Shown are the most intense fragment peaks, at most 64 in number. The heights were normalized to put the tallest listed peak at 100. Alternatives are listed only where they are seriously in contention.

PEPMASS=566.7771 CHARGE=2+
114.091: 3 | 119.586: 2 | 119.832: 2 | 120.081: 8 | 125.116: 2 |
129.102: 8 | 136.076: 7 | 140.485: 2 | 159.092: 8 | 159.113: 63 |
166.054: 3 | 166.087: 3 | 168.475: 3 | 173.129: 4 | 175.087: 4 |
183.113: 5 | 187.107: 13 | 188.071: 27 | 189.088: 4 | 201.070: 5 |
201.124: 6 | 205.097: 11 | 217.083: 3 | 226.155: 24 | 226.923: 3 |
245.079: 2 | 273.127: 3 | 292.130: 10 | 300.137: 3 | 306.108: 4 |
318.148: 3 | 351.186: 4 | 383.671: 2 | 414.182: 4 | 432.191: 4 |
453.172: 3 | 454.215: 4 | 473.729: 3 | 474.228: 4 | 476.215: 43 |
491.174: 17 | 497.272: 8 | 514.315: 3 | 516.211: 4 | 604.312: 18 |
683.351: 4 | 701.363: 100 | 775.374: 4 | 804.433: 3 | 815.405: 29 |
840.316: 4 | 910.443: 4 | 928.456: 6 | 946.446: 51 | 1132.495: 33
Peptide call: SVMNPKPSSW, firm
PTMs: none
Elemental formula: C50H77N13O15S
Protein: WW domain-containing transcription regulator protein 1 (WWTR1, Q9GZV5)
Precursor neutral mass: 1131.540 Da
Order taken from the database: S1-V2, P7-S8
Annotated peaks:
* 159.092 = Imm-W
* 159.113 = a(2)
* 187.107 = b(2)
* 205.097 = y(1)
* 226.155 = internal PK
* 292.130 = y(2)
* 300.137 = b(3)-H2O
* 318.148 = b(3)
* 351.186 = y(6)^2
* 414.182 = b(4)-H2O
* 432.191 = b(4)
* 473.729 = y(8)^2
* 476.215 = y(4)
* 497.272 = internal PKPSS
* 604.312 = y(5)
* 683.351 = y(6)-H2O
* 701.363 = y(6)
* 815.405 = y(7)
* 910.443 = b(9)-H2O
* 928.456 = b(9)
* 946.446 = y(8)

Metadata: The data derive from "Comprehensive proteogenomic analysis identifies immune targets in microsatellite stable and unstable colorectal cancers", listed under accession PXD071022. The sample was prepared from Homo sapiens. Conditions of this sample: material: primary tumor tissue (large intestine); clinical group: colorectal adenocarcinoma; extract: HLA class I peptides (W6/32 immunoprecipitation). Take into account that no protease digestion was applied to these peptides. For these measurements the instrument was Orbitrap Ascend.